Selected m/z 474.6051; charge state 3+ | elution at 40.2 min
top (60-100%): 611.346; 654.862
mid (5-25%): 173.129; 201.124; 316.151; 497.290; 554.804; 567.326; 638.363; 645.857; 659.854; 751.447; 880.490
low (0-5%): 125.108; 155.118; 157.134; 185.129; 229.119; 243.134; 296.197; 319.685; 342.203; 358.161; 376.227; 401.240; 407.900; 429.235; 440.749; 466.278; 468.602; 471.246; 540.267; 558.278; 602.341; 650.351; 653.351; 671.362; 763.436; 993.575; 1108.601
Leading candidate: LSLDIEIATYRK
Assignment confidence: very high, 99%
Modified residues: none
Theoretical neutral mass: 1420.7926 Da
Precursor mass error: +0.6 ppm
Measured neutral mass: 1420.793 Da
Residues the ladder does not order: Y10-K12
Annotation:
654.862 y11 2+
611.346 y10 2+
554.804 y9 2+
201.124 b2
173.129 a2
638.363 y5
497.290 y8 2+
567.326 y4
751.447 y6
880.490 y7
645.857 y11-H2O 2+
316.151 internal SLD
471.246 internal LDIE
429.235 b4
229.119 internal LD
157.134 internal IA-CO
671.362 b6
440.749 y7 2+
358.161 internal DIE
376.227 y6 2+
1108.601 y9
466.278 y3
602.341 y10-H2O 2+
296.197 b3-H2O
185.129 internal IA
993.575 y8
319.685 y5 2+
243.134 internal IE
468.602 p-H2O 3+
653.351 b6-H2O
401.240 a4
342.203 internal LDI
407.900 y10 3+

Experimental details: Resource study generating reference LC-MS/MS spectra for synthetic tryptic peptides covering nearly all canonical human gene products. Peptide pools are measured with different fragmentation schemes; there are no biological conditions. Sample details: run type: standard. Fragmentation used: HCD. These are synthetic peptides, not a digest.